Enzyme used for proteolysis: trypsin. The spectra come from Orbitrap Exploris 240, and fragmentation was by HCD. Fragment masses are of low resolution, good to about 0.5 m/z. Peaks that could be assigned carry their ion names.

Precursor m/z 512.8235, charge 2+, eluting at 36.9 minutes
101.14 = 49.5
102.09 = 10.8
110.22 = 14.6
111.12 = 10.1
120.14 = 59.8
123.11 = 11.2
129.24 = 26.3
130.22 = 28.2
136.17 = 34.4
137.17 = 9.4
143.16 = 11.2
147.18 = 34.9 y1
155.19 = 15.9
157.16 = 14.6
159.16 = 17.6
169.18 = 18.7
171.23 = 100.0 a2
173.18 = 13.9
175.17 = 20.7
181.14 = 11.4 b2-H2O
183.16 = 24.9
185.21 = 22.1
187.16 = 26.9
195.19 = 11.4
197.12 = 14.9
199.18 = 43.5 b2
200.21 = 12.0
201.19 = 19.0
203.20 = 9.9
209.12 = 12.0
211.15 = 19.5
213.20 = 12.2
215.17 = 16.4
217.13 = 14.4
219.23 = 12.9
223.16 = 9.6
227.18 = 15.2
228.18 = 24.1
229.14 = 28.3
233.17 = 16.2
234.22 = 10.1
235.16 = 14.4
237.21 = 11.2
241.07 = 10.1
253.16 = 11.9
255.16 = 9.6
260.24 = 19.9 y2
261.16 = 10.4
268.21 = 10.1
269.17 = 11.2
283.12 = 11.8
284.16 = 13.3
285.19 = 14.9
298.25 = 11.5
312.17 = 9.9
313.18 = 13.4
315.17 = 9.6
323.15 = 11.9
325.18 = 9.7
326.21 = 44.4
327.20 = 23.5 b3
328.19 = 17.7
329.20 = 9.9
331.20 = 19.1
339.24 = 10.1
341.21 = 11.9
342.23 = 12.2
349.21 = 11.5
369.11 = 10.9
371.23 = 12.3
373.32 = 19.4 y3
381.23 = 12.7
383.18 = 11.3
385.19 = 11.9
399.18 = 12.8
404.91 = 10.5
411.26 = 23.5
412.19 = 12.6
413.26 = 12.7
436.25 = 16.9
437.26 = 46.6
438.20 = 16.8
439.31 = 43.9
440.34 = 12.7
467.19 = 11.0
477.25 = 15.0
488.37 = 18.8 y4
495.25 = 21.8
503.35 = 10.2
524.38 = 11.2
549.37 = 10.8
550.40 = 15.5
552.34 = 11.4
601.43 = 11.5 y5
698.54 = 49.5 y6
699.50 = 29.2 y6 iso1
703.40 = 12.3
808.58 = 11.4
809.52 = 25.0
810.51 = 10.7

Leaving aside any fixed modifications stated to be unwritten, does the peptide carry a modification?
No, none to report.

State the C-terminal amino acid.
The residue is lysine (K).

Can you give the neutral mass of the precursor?
Result 1023.632 Da; calc: (m/z − 1.00728) × 2.

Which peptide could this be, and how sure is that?
VVQPLDLIK (0.99)

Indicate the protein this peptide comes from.
Mitochondrial 2-oxoglutarate/malate carrier protein (552016, A0A7M7RB38), residues 26 to 34.